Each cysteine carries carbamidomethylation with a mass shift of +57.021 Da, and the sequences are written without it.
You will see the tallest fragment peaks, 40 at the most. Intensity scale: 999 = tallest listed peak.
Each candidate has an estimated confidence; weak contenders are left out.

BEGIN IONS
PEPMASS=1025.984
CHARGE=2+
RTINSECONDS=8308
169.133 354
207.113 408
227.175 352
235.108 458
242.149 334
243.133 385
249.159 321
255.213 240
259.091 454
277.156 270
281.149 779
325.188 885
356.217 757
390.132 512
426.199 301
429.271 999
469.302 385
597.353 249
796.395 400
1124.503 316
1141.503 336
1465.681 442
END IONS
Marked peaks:
  249.159 a2+
  277.156 b2+
  281.149 y2+
  325.188 int PVQ
  796.395 b6+
  1141.503 b9+
  1465.681 b12+
Proposed peptide: YLYENLEESPVQYAAYV
P(correct): 90%
Explained intensity: 35%
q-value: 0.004
Organism: Homo sapiens
Observed mass: 2049.953 Da
Stretches of unproven order: Y1-L2, Y3-L6, E7-S9, P10-Q12, Y13-A15, Y16-V17

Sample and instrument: Organism: Homo sapiens. Digest: trypsin. Measured on Orbitrap Fusion Lumos.